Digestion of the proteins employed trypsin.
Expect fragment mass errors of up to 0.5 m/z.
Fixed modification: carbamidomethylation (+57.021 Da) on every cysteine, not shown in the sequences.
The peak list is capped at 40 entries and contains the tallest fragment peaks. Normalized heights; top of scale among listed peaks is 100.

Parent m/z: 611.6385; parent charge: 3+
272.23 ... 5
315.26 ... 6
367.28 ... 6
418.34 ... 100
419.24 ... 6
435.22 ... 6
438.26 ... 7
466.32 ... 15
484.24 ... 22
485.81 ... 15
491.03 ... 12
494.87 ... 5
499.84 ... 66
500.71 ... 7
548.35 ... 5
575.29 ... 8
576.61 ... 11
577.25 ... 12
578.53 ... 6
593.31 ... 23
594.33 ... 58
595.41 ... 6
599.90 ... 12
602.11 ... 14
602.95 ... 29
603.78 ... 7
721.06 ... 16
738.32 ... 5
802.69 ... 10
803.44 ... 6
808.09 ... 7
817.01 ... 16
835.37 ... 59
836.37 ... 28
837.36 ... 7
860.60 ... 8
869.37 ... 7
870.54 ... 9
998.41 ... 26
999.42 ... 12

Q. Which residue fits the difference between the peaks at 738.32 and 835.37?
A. The spacing comes out at 97.05. That corresponds to proline (P), residue mass 97.05.

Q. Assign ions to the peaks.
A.
m/z 418.34: y7^2
m/z 499.84: b9^2
m/z 835.37: y7
m/z 836.37: y7 iso1
m/z 998.41: b9
m/z 817.01: y14^2
m/z 999.42: b9 iso1
m/z 860.60: y15^2
m/z 575.29: y5
m/z 869.37: b8
m/z 435.22: b8^2
m/z 315.26: y3-NH3
m/z 548.35: b10^2
m/z 738.32: y6

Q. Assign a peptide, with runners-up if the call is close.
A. ISIKPSNEEPYNENAK
Est. probability: 0.99

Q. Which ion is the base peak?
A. m/z 418.34 is due to y7^2, that is, the last 7 residues (PYNENAK), charge 2+.